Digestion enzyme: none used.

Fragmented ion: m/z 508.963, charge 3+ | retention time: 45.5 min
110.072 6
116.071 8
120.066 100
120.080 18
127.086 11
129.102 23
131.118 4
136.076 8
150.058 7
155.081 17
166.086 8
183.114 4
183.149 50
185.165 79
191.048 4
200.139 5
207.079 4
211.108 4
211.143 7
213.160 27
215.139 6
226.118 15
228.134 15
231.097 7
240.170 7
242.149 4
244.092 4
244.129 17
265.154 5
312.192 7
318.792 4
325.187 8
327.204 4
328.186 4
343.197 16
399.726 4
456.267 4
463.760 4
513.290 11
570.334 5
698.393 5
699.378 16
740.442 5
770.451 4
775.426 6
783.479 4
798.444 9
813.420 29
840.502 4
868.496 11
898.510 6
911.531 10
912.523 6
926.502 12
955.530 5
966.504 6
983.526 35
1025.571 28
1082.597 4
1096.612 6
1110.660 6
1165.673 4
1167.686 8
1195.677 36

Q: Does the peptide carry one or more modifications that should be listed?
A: No, none.

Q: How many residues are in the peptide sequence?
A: 14 residues long.

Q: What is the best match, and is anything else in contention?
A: VIDQSRVLNLGPIT
How sure: 0.99

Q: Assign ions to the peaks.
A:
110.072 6 ?
116.071 8 ?
120.066 100 y1
120.080 18 ?
127.086 11 internal GP-CO
129.102 23 ?
131.118 4 ?
136.076 8 ?
150.058 7 ?
155.081 17 internal GP
166.086 8 ?
183.114 4 ?
183.149 50 internal PI-CO
185.165 79 a2
191.048 4 ?
200.139 5 internal LN-CO
207.079 4 ?
211.108 4 ?
211.143 7 internal PI
213.160 27 b2
215.139 6 y2-H2O
226.118 15 ?
228.134 15 internal LN
231.097 7 ?
240.170 7 ?
242.149 4 ?
244.092 4 internal DQ
244.129 17 ?
265.154 5 ?
312.192 7 y3-H2O
318.792 4 ?
325.187 8 ?
327.204 4 internal VLN
328.186 4 b3
343.197 16 ?
399.726 4 b7(2+)
456.267 4 b8(2+)
463.760 4 ?
513.290 11 b9(2+)
570.334 5 ?
698.393 5 ?
699.378 16 b6
740.442 5 ?
770.451 4 a7
775.426 6 ?
783.479 4 ?
798.444 9 b7
813.420 29 ?
840.502 4 ?
868.496 11 ?
898.510 6 ?
911.531 10 b8
912.523 6 ?
926.502 12 ?
955.530 5 ?
966.504 6 ?
983.526 35 ?
1025.571 28 b9
1082.597 4 ?
1096.612 6 ?
1110.660 6 ?
1165.673 4 ?
1167.686 8 a11
1195.677 36 b11

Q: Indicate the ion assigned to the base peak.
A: The ion y1 gives the peak at m/z 120.066; it corresponds to the last residue (T), charge 1+.

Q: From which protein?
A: Uromodulin (UMOD, P07911), residues 592 to 605.

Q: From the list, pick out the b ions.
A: b2, b3, b6, b7, b8, b9 and b11.

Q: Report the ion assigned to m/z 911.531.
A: That peak, m/z 911.531, is b8: the first 8 residues (VIDQSRVL), charge 1+.